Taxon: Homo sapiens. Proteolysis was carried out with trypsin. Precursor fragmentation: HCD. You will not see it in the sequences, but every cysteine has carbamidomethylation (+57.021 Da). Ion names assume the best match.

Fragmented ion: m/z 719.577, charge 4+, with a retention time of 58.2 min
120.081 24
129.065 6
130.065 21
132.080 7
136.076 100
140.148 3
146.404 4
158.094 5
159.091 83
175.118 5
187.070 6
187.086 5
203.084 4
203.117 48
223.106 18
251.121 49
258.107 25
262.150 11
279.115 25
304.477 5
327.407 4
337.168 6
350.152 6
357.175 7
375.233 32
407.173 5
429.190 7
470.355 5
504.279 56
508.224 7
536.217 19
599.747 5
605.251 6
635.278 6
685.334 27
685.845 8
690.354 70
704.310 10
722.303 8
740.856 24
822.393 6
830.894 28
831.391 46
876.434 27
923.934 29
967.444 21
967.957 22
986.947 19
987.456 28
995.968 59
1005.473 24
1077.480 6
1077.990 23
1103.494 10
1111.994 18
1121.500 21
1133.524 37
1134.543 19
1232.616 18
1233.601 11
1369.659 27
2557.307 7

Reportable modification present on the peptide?
None to report.

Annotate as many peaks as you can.
120.081 -> imm(F); 129.065 -> int(AG); 136.076 -> imm(Y); 158.094 -> y1-NH3; 159.091 -> imm(W); 175.118 -> y1; 187.070 -> int(GE); 203.084 -> int(MA); 251.121 -> a2; 258.107 -> int(QE); 262.150 -> y2; 279.115 -> b2; 337.168 -> y5-NH3++; 350.152 -> b3; 357.175 -> int(VQE); 375.233 -> y3; 407.173 -> b4; 429.190 -> int(YQH); 504.279 -> y4; 508.224 -> a5; 536.217 -> b5; 635.278 -> b6; 685.334 -> y10++; 690.354 -> y5; 704.310 -> b7-H2O; 740.856 -> y11-NH3++; 830.894 -> y12++; 831.391 -> y12++ M+1; 876.434 -> y6; 923.934 -> y13++; 967.444 -> y14++; 986.947 -> y15-H2O++; 987.456 -> y7-H2O; 995.968 -> y15++; 1005.473 -> y7; 1077.480 -> y16++; 1111.994 -> y17-H2O++; 1133.524 -> y8; 1369.659 -> y10

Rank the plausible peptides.
FMAGEVSYGSWYQHVQEWWELSR (prob. 99%)

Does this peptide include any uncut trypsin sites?
No.